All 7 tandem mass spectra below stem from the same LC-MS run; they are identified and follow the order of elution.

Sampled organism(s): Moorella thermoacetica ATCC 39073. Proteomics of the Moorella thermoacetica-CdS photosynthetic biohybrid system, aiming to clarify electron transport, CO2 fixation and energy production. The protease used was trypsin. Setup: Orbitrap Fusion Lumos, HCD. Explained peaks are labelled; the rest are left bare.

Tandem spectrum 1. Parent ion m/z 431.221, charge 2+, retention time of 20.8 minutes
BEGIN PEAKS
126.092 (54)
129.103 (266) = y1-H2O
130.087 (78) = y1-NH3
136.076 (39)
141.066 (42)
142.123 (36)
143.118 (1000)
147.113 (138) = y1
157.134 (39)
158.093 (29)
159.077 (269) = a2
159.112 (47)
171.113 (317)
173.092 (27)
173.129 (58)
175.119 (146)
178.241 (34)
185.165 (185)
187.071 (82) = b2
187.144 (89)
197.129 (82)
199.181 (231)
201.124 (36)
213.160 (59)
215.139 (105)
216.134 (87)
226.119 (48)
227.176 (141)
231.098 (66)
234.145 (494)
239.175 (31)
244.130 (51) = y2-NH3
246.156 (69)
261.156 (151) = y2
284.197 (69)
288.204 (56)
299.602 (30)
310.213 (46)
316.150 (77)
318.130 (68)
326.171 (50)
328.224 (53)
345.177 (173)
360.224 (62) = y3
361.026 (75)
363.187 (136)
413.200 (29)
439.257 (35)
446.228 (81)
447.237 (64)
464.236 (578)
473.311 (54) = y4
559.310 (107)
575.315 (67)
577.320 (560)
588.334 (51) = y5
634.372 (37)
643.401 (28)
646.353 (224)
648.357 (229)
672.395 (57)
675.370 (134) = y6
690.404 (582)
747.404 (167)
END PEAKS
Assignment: DASDLVNK
How sure: 0.90
Molecular formula: C35H60N10O15; Precursor neutral mass: 860.427 Da
Likely co-fragmented peptide: AVILTESK (2+), giving b2 171.113, y2 234.145, b3 284.197, y3 363.187, y4 464.236, y5 577.320, y6 690.404

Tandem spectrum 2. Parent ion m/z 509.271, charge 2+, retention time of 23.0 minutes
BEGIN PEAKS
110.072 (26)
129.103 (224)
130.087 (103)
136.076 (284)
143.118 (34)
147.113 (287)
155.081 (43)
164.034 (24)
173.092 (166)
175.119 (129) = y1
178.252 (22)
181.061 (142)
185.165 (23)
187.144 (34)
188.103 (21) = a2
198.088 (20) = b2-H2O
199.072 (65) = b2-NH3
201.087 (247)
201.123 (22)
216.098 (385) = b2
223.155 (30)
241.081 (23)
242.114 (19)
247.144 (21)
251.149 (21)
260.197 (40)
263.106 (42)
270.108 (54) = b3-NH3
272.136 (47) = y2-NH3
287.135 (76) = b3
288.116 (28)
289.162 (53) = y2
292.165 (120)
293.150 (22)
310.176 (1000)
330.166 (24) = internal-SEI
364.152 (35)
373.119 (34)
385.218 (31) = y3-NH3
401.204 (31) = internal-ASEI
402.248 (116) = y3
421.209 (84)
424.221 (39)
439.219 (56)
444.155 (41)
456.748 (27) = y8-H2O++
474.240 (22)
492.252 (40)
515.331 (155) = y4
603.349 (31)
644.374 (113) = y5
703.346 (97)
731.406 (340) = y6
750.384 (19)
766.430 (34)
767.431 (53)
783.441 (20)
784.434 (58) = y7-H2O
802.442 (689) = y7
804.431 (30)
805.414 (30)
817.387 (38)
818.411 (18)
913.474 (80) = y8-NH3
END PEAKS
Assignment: SQASEIINR
How sure: 0.99
Molecular formula: C41H72N14O16; Precursor neutral mass: 1016.527 Da

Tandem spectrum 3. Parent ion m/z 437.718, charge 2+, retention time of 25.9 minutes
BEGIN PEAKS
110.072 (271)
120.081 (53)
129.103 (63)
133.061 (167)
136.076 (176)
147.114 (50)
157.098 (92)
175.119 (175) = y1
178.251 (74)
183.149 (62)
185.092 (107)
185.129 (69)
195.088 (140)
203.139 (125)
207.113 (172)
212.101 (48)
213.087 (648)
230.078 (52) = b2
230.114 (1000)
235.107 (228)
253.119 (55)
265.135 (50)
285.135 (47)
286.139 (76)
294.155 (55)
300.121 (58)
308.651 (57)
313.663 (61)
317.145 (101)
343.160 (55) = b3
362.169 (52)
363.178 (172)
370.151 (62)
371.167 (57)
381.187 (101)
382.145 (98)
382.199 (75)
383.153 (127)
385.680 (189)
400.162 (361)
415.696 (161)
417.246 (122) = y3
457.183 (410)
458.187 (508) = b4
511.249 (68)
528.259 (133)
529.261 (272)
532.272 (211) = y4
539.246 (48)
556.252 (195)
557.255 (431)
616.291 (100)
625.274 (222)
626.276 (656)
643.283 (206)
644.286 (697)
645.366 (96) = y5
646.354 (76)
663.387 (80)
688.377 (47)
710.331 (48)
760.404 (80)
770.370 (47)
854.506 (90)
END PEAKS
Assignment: NDLDIER
How sure: 0.85
Molecular formula: C35H59N11O15; Precursor neutral mass: 873.421 Da

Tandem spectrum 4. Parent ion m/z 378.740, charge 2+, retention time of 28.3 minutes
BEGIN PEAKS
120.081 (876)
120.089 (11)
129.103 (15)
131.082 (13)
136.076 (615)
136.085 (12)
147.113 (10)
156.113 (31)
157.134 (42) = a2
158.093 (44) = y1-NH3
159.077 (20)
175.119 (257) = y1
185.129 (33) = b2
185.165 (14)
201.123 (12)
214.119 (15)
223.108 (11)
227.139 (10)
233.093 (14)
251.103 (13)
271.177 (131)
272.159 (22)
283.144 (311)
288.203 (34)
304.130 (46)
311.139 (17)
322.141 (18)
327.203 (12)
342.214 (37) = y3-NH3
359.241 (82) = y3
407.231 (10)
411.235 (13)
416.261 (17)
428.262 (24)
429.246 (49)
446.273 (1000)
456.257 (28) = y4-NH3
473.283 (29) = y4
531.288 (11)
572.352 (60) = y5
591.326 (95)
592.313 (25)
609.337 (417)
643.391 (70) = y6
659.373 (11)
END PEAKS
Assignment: IAVNLAR
How sure: 0.85
Could also be: IAVNALR, probability 0.05
The order of two neighbouring residues is in doubt.
Molecular formula: C33H61N11O9; Precursor neutral mass: 755.465 Da

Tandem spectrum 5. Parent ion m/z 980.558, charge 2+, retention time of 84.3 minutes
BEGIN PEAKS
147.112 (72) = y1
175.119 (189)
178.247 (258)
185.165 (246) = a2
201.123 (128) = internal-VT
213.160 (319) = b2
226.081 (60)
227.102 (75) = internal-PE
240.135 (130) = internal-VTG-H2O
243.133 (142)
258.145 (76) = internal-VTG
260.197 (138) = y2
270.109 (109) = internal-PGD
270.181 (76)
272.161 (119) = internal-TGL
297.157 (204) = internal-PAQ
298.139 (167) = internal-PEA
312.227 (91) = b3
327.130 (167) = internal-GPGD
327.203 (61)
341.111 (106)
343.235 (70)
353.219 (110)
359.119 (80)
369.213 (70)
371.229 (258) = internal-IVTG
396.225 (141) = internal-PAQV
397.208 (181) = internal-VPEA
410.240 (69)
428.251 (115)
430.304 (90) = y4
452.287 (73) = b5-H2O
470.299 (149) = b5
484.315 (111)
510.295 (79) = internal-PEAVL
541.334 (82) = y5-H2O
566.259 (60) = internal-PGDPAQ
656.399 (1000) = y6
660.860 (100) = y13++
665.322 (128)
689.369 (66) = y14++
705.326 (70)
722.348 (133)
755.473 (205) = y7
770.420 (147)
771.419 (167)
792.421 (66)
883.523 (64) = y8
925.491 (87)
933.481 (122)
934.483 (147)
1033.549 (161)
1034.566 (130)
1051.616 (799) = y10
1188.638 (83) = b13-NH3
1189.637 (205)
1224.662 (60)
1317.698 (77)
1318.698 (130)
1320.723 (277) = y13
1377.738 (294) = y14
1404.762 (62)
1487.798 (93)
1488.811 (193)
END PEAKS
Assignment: VIVTGLGPGDPAQVPEAVLK
How sure: 0.99
Molecular formula: C89H150N22O27; Precursor neutral mass: 1959.101 Da

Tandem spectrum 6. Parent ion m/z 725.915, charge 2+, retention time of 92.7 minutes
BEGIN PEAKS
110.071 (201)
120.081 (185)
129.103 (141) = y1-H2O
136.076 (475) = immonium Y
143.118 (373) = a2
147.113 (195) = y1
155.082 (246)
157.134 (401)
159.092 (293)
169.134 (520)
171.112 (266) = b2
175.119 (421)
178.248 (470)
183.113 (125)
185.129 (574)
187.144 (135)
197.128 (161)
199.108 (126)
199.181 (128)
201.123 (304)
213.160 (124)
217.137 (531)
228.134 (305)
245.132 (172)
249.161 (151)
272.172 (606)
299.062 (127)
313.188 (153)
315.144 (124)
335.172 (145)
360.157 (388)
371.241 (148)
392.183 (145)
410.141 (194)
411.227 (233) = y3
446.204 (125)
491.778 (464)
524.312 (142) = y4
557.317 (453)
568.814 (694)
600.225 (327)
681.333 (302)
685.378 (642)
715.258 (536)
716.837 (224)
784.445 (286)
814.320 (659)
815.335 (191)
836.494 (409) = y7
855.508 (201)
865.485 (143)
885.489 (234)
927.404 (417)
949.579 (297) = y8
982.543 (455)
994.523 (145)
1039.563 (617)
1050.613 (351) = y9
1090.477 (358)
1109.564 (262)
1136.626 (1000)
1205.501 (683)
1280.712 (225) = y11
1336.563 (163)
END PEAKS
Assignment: AVTETLAQLLYTK
How sure: 0.90
Molecular formula: C66H111N15O21; From protein: Metal dependent phosphohydrolase (Moth_2150, Q2RGK0); Precursor neutral mass: 1449.815 Da

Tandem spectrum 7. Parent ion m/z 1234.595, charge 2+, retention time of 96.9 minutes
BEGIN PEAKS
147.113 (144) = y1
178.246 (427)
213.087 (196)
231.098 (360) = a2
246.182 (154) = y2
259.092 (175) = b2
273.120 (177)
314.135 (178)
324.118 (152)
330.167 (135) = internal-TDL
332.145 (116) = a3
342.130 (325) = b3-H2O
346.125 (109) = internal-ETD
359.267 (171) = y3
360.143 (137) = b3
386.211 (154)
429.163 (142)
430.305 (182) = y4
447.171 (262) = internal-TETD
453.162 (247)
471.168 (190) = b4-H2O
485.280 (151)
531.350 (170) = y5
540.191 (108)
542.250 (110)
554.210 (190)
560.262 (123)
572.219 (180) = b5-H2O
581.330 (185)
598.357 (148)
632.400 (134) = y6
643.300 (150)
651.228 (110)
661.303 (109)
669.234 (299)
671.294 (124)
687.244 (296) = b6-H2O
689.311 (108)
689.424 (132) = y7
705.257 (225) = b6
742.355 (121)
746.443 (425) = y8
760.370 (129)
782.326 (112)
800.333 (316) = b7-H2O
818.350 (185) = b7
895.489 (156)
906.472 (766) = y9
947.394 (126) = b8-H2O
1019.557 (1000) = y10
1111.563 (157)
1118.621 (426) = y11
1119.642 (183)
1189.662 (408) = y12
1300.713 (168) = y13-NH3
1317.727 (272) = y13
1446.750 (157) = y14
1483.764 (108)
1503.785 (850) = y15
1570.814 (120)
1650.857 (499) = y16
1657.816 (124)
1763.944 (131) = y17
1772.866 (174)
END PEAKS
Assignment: EETETDLFGEQAVLC[+57.0215]GGTTALVK
How sure: 0.99
Molecular formula: C105H170N26O40S; Precursor neutral mass: 2467.175 Da
Likely co-fragmented peptide: LVSGQLVDSSGTTITDSNISTVFK (2+), giving y5 581.330, b6 598.357, y8 895.489, y10 1111.563, y14 1483.764, y17 1772.866